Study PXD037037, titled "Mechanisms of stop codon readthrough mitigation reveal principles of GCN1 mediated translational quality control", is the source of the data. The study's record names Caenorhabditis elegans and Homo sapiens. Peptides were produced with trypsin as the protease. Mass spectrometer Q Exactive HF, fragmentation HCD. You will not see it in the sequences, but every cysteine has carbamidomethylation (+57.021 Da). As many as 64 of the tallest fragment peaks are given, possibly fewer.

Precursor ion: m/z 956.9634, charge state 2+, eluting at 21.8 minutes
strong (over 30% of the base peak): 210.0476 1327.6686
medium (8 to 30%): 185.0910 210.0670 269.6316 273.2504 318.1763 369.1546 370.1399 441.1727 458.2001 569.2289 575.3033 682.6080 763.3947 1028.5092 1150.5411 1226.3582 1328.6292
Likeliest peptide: AGGSNAQPTTHQSTGSLGNK
Probability correct: 0.90
Lower-ranked matches: -
Mods: none
Chemical formula: C76H125N27O31
Matched intensity: 68%
Bond coverage: 6 of 19
Marked peaks:
1327.67  y13
458.20  b6
441.17  b6-NH3
318.18  y3
575.30  y6
1150.54  b12
763.39  y8
569.23  b7-NH3
1028.51  y10
370.14  b5-NH3
369.15  b5-H2O